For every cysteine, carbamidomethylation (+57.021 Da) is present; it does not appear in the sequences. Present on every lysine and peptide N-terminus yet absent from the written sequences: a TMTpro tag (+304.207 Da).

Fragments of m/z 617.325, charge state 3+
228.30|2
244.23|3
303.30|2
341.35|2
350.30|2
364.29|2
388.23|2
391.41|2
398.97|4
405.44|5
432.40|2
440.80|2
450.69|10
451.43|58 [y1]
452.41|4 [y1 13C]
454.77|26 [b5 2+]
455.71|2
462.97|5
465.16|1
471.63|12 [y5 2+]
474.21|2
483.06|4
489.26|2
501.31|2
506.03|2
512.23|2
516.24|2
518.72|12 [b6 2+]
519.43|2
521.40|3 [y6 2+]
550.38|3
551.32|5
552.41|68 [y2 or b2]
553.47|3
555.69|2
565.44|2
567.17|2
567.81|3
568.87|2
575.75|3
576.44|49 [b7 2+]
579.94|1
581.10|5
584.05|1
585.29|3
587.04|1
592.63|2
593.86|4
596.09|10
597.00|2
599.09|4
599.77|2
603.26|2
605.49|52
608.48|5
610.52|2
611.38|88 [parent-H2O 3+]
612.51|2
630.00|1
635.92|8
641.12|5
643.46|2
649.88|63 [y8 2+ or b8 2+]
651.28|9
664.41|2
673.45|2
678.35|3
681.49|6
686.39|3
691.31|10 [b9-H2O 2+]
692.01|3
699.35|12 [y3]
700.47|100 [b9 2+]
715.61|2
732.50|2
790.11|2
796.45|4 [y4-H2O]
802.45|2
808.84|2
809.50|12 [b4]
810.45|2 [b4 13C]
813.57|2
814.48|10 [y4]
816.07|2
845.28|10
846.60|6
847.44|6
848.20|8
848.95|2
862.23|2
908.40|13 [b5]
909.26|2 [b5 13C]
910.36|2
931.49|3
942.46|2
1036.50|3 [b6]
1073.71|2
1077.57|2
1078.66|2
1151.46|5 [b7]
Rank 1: CSEQVQDFTK - 0.99
Chemical formula: C67[13C]14H130N16[15N]4O26S
Explained intensity: 66%
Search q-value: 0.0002
Protein: COX assembly mitochondrial protein homolog (CMC1, Q7Z7K0)
Location: 31-40
Taxon: Homo sapiens
Measured neutral mass: 1848.953 Da
Residues whose order the peaks leave open: C1-Q4, F8-T9

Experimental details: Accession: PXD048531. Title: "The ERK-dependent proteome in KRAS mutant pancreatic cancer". Species: Homo sapiens. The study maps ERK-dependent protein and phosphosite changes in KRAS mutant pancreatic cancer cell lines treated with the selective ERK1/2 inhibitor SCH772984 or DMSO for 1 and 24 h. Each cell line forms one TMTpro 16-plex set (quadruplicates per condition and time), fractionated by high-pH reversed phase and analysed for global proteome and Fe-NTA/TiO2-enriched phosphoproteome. Sample details: material: cultured cells; health: pancreatic ductal adenocarcinoma (KRAS mutant); extract: total peptides (global proteome); multiplexed conditions: SCH772984 1 uM vs vehicle (DMSO), 1 h and 24 h; fraction: 16. Enzyme: trypsin. The measurements used Orbitrap Fusion Lumos as the mass spectrometer and CID for fragmentation. Fragment masses are of low resolution, good to about 0.5 m/z.